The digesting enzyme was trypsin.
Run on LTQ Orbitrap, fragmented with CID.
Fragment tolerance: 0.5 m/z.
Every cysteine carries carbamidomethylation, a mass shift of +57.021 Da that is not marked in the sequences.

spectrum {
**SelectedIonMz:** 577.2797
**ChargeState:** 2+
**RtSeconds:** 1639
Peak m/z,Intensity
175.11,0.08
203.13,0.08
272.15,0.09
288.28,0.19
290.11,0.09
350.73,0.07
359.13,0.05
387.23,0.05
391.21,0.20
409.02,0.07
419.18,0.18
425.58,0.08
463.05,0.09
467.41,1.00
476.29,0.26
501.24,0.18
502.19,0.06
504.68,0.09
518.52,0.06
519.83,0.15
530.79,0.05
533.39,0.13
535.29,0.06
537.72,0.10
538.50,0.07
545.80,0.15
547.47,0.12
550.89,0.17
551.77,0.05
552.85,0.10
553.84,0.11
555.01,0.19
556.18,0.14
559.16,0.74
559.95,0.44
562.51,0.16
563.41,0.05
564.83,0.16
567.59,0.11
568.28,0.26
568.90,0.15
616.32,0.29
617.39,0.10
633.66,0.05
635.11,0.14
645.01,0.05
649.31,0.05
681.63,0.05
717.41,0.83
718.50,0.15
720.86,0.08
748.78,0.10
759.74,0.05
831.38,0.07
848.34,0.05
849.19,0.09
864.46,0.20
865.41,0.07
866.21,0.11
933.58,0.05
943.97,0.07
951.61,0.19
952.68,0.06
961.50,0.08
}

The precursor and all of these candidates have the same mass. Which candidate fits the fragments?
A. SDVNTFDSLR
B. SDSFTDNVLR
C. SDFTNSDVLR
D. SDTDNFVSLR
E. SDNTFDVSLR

(B)

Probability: 99%
Matched peaks: {"288.28": "y2", "387.23": "y3", "501.24": "y4", "616.32": "y5", "717.41": "y6", "359.13": "y6++", "864.46": "y7", "951.61": "y8", "476.29": "y8++", "203.13": "b2", "290.11": "b3", "933.58": "y8-H2O", "467.41": "y8-H2O++", "272.15": "b3-H2O", "419.18": "b4-H2O", "848.34": "b8-H2O", "961.50": "b9-H2O", "175.11": "y1 or a2", "568.28": "precursor-H2O++", "502.19": "y4 isotope", "617.39": "y5 isotope", "718.50": "y6 isotope", "865.41": "y7 isotope", "952.68": "y8 isotope"}